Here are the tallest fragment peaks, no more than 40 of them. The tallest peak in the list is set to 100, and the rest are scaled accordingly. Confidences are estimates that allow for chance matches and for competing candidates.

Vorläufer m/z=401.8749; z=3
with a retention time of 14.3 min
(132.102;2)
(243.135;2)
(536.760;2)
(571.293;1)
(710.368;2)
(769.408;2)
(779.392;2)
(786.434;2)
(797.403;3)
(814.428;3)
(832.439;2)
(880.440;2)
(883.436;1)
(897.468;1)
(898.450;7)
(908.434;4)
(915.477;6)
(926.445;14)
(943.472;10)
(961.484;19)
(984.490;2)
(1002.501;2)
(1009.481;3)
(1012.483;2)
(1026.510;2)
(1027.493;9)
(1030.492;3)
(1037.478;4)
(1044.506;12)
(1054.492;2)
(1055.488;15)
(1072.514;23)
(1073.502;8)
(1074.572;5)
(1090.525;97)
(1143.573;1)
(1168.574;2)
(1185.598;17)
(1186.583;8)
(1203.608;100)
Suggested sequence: ERRERSEEL
P(correct): 0.99
Modifications: none
Bonds covered: 5 of 8
Annotated peaks: {"y1": 132.10, "y2-H2O": 243.14, "b8^2": 536.76, "b4": 571.29, "b5-NH3": 710.37, "a6": 786.43, "b6-NH3": 797.40, "b6": 814.43, "a7": 915.48, "b7-NH3": 926.45, "b7": 943.47, "b8-NH3": 1055.49, "b8": 1072.51, "y8": 1074.57, "precursor": 1203.61}

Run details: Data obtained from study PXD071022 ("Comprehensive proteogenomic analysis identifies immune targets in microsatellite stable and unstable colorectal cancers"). Organism of origin: Homo sapiens. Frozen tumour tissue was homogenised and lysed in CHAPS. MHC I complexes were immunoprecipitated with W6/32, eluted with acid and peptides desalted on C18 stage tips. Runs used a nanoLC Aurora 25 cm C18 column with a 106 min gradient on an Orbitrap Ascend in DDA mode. Conditions of this sample: material: primary tumor tissue (colon); clinical group: colorectal adenocarcinoma; extract: HLA class I peptides (W6/32 immunoprecipitation). The peptides were measured without protease digestion. The measurements were made on Orbitrap Ascend.